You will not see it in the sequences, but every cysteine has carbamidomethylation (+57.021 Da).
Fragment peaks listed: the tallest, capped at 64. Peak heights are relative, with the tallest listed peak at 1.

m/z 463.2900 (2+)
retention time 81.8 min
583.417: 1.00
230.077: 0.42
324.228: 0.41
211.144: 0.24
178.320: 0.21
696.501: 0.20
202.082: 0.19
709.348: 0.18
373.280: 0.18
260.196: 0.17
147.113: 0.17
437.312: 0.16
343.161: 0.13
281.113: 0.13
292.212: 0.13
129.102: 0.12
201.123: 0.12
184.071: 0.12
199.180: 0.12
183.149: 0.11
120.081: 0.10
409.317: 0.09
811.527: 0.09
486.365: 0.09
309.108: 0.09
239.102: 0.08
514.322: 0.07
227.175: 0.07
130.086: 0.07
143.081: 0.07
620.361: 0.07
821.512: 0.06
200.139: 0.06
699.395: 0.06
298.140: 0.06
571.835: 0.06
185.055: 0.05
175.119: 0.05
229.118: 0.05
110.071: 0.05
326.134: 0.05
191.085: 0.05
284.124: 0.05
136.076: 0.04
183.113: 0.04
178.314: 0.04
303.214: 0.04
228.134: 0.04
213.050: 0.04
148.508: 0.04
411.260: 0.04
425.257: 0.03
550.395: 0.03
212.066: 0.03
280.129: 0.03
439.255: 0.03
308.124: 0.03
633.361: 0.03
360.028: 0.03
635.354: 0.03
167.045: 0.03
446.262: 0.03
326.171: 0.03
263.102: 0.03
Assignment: NDLPLLLK
Confidence: weak, 50%
Next best: NDLPLLIK [weak, 50%]
These differ only by I and L, which have the same mass.
Measured neutral mass: 924.565 Da
Matched peaks for the leading candidate: 129.10 [y1-H2O] | 130.09 [y1-NH3] | 147.11 [y1] | 183.15 [int. LP-CO] | 199.18 [int. LL-CO] | 201.12 [int. DL-CO] | 202.08 [a2] | 211.14 [int. LP] | 212.07 [b2-H2O] | 213.05 [b2-NH3] | 227.18 [int. LL] | 229.12 [int. DL] | 230.08 [b2] | 260.20 [y2] | 292.21 [y5^2] | 324.23 [int. LPL] | 326.13 [b3-NH3] | 326.17 [int. DLP] | 343.16 [b3] | 373.28 [y3] | 437.31 [int. LPLL] | 439.26 [int. DLPL] | 486.37 [y4] | 583.42 [y5] | 696.50 [y6] | 811.53 [y7]

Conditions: Recorded for this sample: organism: Homo sapiens; method: Orbitrap Fusion Lumos, trypsin digest, EThcD. The peptides result from digestion with trypsin. Acquired with HCD fragmentation.